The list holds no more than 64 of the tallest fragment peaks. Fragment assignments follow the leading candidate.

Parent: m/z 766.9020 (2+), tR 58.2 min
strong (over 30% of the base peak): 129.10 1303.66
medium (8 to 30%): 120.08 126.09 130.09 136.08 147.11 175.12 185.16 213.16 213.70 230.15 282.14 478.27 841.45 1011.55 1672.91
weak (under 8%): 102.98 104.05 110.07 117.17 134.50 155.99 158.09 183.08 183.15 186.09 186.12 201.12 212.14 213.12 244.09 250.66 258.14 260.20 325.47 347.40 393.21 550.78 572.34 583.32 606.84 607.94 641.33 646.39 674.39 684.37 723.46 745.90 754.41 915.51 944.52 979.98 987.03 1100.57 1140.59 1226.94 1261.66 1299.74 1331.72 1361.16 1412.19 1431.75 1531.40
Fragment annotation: 147.11 [y1 +K], 260.20 [y2 +I], 478.27 [y4 +SM], 641.33 [y5 +Y], 754.41 [y6 +L], 841.45 [y7 +S], 1011.55 [y8 +K[Acetyl]], 1140.59 [y9 +E], 1303.66 [y10 +Y], 1431.75 [y11 +K], 230.15 [b2 +TK], 393.21 [b3 +Y], 129.10 [y1-H2O], 130.09 [y1-NH3], 212.14 [b2-H2O], 213.12 [b2-NH3], 104.05 [immonium M], 126.09 [immonium K(ac)-NH3], 136.08 [immonium Y]
Likeliest peptide: TKYEK[Acetyl]SLYSMIK
Confidence: 99%
Alternatives: none
Formula: C70H113N15O21S | Precursor mass error: -4.0 ppm | Explained intensity: 57% | Bonds covered: 10 of 11 | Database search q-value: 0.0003 | Measured neutral mass: 1531.789 Da | Residues whose order the peaks leave open: S9-M10

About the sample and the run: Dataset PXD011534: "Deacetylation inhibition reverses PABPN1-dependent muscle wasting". Taxonomy: Mus musculus. Conditions of this sample: genotype: PABPN1 knockdown (shRNA); extract: acetyl-lysine peptide enrichment. Enzyme: trypsin. Acquisition instrument: Q Exactive.